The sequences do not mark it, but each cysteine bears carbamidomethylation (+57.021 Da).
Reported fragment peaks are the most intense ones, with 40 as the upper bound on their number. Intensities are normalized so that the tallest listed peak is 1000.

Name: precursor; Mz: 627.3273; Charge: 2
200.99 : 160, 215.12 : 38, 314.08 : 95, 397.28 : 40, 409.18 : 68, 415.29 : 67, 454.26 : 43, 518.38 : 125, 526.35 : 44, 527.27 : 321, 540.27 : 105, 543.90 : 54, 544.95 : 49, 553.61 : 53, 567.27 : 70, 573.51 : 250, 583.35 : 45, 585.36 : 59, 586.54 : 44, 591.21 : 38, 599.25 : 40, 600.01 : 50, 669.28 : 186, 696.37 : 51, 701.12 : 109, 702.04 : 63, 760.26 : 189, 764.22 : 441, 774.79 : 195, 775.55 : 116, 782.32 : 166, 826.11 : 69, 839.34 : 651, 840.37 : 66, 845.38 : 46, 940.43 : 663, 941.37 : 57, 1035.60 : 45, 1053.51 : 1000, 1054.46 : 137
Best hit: TVITGIEMFN[Deamidated]K
Est. probability: 0.95
Mods: deamidation on N10
Theoretical neutral mass: 1252.6373 Da
Precursor error: +2.2 ppm
Intensity explained: 69%
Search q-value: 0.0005
Observed mass: 1252.640 Da
Order not shown by the fragments: T1-V2, F9-K11
Peak annotations: 200.99 -> b2; 314.08 -> b3; 397.28 -> b4-H2O; 409.18 -> y3; 415.29 -> b4; 454.26 -> b5-H2O; 518.38 -> y9-H2O^2+; 527.27 -> y9^2+; 540.27 -> y4; 567.27 -> b6-H2O; 585.36 -> b6; 669.28 -> y5; 696.37 -> b7-H2O; 782.32 -> y6; 839.34 -> y7; 840.37 -> y7 isotope; 845.38 -> b8; 940.43 -> y8; 941.37 -> y8 isotope; 1035.60 -> y9-H2O; 1053.51 -> y9; 1054.46 -> y9 isotope

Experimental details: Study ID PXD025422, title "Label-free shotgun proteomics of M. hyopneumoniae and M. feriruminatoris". Species in the dataset: Mesomycoplasma hyopneumoniae 232 and Mycoplasma feriruminatoris. Recorded for this sample: strain: 232; material: cells; medium: Hayflick medium without glucose with 0.5% sodium pyruvate; time: 48 h growth. Proteins were subjected to digestion with trypsin. How were the spectra acquired? On LTQ Orbitrap Velos, using CID. Expect fragment mass errors of up to 0.5 m/z.